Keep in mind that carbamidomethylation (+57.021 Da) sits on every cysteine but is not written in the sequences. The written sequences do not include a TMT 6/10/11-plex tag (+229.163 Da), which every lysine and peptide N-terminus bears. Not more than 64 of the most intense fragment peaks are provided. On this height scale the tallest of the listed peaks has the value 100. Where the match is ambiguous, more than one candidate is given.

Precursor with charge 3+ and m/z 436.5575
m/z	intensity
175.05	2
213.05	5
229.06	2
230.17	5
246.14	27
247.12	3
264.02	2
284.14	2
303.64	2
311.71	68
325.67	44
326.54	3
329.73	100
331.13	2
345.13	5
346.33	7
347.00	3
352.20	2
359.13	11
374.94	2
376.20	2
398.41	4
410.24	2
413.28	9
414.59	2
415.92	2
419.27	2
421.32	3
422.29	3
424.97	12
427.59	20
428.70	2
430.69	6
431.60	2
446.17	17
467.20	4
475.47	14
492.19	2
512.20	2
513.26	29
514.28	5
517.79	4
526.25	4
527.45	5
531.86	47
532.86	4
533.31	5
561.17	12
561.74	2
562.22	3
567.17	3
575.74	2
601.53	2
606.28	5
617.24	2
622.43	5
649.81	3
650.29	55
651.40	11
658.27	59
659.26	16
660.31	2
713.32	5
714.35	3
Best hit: EPGHPDAEAR [99%]
Modified residues: only the fixed ones; Precursor mass error: +2.9 ppm; Cleavages seen: 7 of 9; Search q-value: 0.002; Protein: D-galactose/methyl-galactoside binding periplasmic protein MglB (mglB, P0AEE5); Taxon: Escherichia coli; Order taken from the database: P2-G3, A7-E8
Peak identities: 175.05 is y1; 246.14 is y2; 325.67 is b4++; 329.73 is y6++; 359.13 is b1; 446.17 is y4; 475.47 is y9++; 513.26 is b3; 514.28 is b3 iso1; 531.86 is b8++; 561.17 is y5; 650.29 is b4; 651.40 is b4 iso1; 658.27 is y6; 659.26 is y6 iso1

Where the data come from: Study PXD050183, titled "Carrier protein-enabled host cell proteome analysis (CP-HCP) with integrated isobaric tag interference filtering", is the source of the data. The sample was obtained from Escherichia coli. Sample conditions: strain: DH5-alpha; material: cell lysate digest; medium: LB broth. Proteins were digested with trypsin. Fragmentation by CID; spectra measured on Orbitrap Fusion. Expect fragment mass errors of up to 0.5 m/z.